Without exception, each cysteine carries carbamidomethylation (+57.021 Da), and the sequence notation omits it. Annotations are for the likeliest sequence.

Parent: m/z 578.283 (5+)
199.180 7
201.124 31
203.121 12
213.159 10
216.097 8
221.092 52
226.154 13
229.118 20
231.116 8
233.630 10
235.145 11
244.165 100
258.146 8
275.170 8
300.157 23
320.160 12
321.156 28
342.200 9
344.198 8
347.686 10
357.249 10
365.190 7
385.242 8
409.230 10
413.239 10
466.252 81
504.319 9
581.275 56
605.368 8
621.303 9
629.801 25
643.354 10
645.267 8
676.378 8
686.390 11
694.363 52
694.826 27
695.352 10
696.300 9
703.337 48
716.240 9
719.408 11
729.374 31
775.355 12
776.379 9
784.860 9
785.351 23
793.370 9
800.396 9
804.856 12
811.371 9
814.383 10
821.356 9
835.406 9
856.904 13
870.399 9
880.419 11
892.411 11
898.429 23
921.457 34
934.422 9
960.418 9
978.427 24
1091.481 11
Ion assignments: 244.17 [y2] | 357.25 [y3] | 504.32 [y4] | 605.37 [y5] | 719.41 [y6] | 629.80 [y11 2+] | 703.34 [y12 2+] | 784.86 [y13 2+] | 835.41 [y14 2+] | 892.41 [y15 2+] | 776.38 [y20 3+] | 226.15 [y2-H2O] | 621.30 [y11-NH3 2+] | 694.83 [y12-NH3 2+] | 934.42 [y16-NH3 2+] | 1091.48 [y19-NH3 2+] | 320.16 [int GYV]
Candidate peptides:
1. GAGYVLKDQATNTYFSLVSDNTFLPK with a potassium ion in place of a proton (+37.956 Da); the site is not settled	about even

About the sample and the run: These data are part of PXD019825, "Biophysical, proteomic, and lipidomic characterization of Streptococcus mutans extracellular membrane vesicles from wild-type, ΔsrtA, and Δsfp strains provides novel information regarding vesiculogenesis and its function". organism=Streptococcus mutans serotype C. Experimental condition: material: cytoplasmic membrane; medium: Terleckyj defined medium; genotype: srtA deletion. Proteins were digested with trypsin. The instrument used was Q Exactive HF.